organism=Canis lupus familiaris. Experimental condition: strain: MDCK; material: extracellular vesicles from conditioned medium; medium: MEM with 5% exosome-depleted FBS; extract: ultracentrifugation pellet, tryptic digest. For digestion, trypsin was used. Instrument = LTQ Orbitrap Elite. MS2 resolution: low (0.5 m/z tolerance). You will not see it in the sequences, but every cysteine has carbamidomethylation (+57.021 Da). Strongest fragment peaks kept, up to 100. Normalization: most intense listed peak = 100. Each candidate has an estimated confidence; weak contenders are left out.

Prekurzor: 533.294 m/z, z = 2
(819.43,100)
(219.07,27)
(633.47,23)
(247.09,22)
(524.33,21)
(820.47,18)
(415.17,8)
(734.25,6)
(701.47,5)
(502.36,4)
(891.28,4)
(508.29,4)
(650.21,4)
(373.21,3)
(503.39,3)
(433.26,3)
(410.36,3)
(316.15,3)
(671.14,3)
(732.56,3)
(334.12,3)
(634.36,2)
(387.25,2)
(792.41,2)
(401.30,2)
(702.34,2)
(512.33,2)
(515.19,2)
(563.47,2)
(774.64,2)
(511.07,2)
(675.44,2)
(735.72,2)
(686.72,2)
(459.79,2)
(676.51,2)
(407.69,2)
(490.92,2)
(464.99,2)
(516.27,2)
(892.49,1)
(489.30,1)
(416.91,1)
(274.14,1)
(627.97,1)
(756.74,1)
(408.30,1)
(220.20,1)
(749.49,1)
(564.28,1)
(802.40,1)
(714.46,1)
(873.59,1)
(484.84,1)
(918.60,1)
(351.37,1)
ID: FVSVMEVVR, probability 99%
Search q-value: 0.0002
Taxon: Canis lupus
Neutral mass: 1064.573 Da
Order not shown by the fragments: F1-V2
Labelled peaks: y7+ (819.43) | a2+ (219.07) | y5+ (633.47) | b2+ (247.09) | precursor-H2O++ (524.33) | y7+ iso1 (820.47) | b4-H2O+ (415.17) | y4+ (502.36) | b8+ (891.28) | y3+ (373.21) | b4+ (433.26) | y7++ (410.36) | b3-H2O+ (316.15) | y6+ (732.56) | b3+ (334.12) | y5+ iso1 (634.36) | b7+ (792.41)